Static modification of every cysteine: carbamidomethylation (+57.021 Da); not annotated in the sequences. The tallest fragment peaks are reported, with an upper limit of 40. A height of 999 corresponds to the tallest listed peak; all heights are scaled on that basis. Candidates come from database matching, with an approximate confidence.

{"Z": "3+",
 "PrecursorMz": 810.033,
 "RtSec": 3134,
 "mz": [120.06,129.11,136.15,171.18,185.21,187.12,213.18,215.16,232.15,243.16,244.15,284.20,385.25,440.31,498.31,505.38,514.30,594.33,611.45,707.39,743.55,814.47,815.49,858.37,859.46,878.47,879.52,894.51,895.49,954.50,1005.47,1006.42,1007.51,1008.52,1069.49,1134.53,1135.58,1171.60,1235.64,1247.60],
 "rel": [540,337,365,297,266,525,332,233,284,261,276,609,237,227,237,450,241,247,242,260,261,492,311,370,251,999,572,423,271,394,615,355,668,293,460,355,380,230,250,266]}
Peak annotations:
y2 232.15
y6 707.39
y8 954.50
y9 1069.49
b5 498.31
b6 611.45
y2-17 215.16
b6-17 594.33
F immonium 120.06
Candidate: LQNAAIESQEFQDSCNDFVGR
Chance of being right: 90%
Share of listed intensity explained: 20% | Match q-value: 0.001 | Protein: Dystonin-like (A0A913WYD5) | Protein positions: 4464-4484 | Organism: Exaiptasia diaphana | Measured neutral mass: 2427.077 Da

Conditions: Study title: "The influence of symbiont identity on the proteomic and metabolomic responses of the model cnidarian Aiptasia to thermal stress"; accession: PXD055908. The sample originates from Exaiptasia diaphana. The sample: material: host tissue fraction (symbionts removed). Enzymatic digestion was performed using trypsin. Fragment spectra were generated by HCD and measured on Orbitrap Fusion Lumos. Fragment tolerance: 0.5 m/z.